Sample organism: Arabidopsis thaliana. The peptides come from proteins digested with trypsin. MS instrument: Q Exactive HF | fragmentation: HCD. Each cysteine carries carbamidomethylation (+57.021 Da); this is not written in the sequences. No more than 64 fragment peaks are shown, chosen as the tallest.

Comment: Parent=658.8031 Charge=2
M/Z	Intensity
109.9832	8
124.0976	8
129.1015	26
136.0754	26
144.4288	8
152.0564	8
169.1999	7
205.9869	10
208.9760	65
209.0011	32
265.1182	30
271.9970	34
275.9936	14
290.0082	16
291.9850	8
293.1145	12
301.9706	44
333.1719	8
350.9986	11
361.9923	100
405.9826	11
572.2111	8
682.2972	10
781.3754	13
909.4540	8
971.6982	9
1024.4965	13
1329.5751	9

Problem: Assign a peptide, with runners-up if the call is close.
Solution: YEDKVDAYGEK, 99%

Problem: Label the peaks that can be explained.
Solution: y1-H2O at 129.10 | imm. Y at 136.08 | a2 at 265.12 | b2 at 293.11 | y3 at 333.17 | y6 at 682.30 | y7 at 781.38 | y8 at 909.45 | y9 at 1024.50

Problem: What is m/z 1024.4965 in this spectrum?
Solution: For m/z 1024.4965, the assignment is y9: the last 9 residues (DKVDAYGEK), charge 1+.

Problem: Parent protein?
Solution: Reticulon-like protein B4 (RTNLB4, Q9FFS0), residues 213 to 223; it is shared, with other genes numbering 1.